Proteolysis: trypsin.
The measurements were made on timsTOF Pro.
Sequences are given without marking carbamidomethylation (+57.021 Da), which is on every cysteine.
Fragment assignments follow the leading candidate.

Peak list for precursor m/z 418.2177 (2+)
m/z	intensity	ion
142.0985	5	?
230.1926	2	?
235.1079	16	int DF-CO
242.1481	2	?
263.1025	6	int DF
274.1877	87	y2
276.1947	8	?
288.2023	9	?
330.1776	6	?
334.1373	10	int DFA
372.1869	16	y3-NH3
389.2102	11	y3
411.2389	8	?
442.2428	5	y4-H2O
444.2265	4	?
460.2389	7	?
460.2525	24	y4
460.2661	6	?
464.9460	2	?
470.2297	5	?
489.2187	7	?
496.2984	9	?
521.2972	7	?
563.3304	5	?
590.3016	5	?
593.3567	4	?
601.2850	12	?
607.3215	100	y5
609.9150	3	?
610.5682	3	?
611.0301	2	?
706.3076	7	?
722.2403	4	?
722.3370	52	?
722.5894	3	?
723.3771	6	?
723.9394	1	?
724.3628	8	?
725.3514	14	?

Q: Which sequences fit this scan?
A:
* LDFADVR (99%)

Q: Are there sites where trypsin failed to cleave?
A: It has none.

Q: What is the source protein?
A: Cell division protein FtsZ (ftsZ, B8H080), residues 212 to 218.

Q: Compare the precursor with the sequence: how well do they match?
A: Referenced to the computed m/z of 418.2191, the error is -3.3 ppm.

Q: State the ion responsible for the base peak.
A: mz=607.3215; ion=y5; description=the last 5 residues (FADVR), charge 1+